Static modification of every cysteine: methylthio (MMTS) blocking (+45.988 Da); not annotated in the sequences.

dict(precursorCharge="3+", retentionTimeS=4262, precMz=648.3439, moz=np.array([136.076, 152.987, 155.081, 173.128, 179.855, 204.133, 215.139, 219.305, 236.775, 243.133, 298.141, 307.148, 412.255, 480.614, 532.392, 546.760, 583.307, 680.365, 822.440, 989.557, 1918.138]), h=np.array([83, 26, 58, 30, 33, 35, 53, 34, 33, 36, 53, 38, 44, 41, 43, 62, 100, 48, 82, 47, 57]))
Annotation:
  136.076 immonium Y
  204.133 y2
  215.139 b2
  298.141 PEA internal
  583.307 b6
  680.365 b7
  822.440 y8
Suggested sequence: LTDPGVPEALQAAYAELGK, highly likely, 90%
Modified residues: none
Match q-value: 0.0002
Precursor neutral mass: 1942.010 Da

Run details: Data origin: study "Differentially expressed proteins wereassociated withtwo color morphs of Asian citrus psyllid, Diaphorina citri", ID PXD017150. The sample comes from Diaphorina citri. The proteins had been digested by trypsin. Source instrument: Q Exactive.